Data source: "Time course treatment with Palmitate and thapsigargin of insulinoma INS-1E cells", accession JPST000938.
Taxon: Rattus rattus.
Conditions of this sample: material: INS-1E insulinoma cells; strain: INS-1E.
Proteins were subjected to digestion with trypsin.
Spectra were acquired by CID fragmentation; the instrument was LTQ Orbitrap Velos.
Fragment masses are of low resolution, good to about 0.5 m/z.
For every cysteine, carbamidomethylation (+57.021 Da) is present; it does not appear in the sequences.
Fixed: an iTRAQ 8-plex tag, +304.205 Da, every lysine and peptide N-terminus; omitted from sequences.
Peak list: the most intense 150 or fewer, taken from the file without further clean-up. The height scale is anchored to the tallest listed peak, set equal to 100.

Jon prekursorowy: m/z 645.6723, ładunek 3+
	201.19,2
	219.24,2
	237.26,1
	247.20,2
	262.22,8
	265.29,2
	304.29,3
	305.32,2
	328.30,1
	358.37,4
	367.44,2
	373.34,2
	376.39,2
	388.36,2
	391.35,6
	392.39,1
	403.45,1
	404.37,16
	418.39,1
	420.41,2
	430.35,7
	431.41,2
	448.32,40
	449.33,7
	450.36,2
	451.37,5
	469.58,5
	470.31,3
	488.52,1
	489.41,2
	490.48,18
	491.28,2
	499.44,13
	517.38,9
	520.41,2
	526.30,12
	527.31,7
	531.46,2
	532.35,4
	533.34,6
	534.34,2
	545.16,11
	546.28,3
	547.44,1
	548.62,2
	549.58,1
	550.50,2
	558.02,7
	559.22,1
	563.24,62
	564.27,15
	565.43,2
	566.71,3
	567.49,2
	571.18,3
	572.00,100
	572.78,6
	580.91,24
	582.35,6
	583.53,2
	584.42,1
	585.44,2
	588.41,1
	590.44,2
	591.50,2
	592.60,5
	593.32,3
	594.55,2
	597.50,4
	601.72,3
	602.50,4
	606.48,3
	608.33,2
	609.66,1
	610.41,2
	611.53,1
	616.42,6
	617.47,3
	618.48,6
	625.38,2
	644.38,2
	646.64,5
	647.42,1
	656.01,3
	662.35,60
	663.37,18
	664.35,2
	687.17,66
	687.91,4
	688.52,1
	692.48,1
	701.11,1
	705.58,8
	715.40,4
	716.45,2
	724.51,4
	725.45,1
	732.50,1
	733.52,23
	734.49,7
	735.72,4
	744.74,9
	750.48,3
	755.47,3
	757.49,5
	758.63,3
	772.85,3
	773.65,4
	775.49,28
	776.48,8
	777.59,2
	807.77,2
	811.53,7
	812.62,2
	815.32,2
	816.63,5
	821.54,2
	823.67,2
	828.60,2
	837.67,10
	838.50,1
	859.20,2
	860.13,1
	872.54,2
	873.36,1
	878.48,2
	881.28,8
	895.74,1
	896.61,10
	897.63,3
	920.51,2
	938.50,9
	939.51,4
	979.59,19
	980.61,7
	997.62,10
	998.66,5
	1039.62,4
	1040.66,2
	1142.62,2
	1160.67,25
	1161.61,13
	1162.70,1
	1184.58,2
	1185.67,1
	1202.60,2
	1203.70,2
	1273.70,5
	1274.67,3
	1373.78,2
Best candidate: VETVYTYLVDGESR (0.99)
Mods: only the fixed ones
Formula: C79[13C]7H135N20[15N]O29
Precursor mass error: +0.6 ppm
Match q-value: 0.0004
Protein match: cGMP-dependent 3',5'-cyclic phosphodiesterase (Pde2a, Q01062)
Observed mass: 1933.995 Da
Order taken from the database: T3-V4, S13-R14
Annotated peaks:
- 572.00: b7-H2O^2+
- 687.17: b9^2+
- 563.24: y5
- 662.35: y6
- 448.32: y4
- 775.49: y7
- 1160.67: b7
- 580.91: b7^2+
- 733.52: b4
- 979.59: b6-H2O
- 663.37: y6 13C
- 404.37: b1
- 564.27: y5 13C
- 1161.61: b7 13C
- 499.44: b6^2+
- 997.62: b6
- 896.61: b5
- 837.67: b12^2+
- 744.74: b10^2+
- 938.50: y8
- 776.48: y7 13C
- 262.22: y2
- 980.61: b6-H2O 13C
- 449.33: y4 13C
- 734.49: b4 13C
- 616.42: b3-H2O
- 391.35: y3
- 533.34: b2
- 1273.70: b8
- 998.66: b6 13C
- 1039.62: y9
- 939.51: y8 13C
- 1274.67: b8 13C
- 617.47: b3-H2O 13C
- 897.63: b5 13C
- 606.48: a3
- 376.39: a1
- 388.36: y7^2+
- 520.41: y9^2+
- 1040.66: y9 13C
- 534.34: b2 13C
- 392.39: y3 13C